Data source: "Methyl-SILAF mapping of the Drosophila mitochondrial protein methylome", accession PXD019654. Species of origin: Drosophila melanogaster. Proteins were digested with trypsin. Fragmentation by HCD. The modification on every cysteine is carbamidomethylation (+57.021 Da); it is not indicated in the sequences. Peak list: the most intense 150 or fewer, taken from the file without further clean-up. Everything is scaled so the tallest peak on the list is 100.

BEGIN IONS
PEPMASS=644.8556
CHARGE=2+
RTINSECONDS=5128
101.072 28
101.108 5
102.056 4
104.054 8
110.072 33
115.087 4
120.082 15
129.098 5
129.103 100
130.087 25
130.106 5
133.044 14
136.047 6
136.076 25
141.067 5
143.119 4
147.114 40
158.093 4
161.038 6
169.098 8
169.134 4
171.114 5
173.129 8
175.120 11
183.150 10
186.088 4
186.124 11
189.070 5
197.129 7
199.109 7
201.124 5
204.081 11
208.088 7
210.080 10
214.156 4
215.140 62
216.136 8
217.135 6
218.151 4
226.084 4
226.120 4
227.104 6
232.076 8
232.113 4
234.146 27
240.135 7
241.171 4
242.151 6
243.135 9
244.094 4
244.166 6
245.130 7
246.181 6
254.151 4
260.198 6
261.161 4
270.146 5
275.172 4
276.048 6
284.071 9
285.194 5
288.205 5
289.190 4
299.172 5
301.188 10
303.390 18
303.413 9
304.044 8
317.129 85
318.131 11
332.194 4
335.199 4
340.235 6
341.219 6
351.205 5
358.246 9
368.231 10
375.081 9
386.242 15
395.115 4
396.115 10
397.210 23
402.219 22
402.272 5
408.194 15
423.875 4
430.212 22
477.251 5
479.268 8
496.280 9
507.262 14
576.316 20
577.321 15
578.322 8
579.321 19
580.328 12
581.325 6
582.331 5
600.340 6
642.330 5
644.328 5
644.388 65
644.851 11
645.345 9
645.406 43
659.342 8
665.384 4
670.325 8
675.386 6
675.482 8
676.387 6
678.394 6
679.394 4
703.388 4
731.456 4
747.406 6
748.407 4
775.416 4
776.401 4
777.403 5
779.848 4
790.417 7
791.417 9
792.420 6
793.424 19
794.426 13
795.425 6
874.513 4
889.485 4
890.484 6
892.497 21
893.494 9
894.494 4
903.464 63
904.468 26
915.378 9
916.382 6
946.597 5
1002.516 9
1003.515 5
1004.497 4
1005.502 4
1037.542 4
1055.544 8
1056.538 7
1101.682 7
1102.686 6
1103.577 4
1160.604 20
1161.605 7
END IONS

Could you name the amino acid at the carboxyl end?
Lysine (K).

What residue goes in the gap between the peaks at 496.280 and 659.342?
Gap of 163.062 observed, consistent with residue mass 163.063 for tyrosine (Y).

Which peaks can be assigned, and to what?
a(1)	101.108
imm(F)	120.082
y(1)-18	129.103
y(1)-17	130.087
y(1)-18 13C	130.106
imm(Y)	136.076
y(1)	147.114
b(2)-17	169.098
b(2)	186.124
y(2)-18	216.136
y(2)	234.146
b(5)^2	242.151
b(3)-17	270.146
a(4)	358.246
b(4)-18	368.231
b(4)	386.242
y(3)	397.210
int PFY	408.194
y(4)	496.280
int VPFY	507.262
prec^2	644.851
y(5)	659.342
int PFYVY	670.325
b(7)-18	775.416
b(7)-17	776.401
b(7)	793.424
b(7) 13C	794.426
b(7) 13C2	795.425
b(8)	892.497
b(8) 13C	893.494
b(8) 13C2	894.494
y(7)	903.464
y(7) 13C	904.468
b(9)-18	1037.542
y(9)	1103.577
y(10)	1160.604
y(10) 13C	1161.605

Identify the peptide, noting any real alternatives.
KGTVPFYVYSK (confidence 0.99)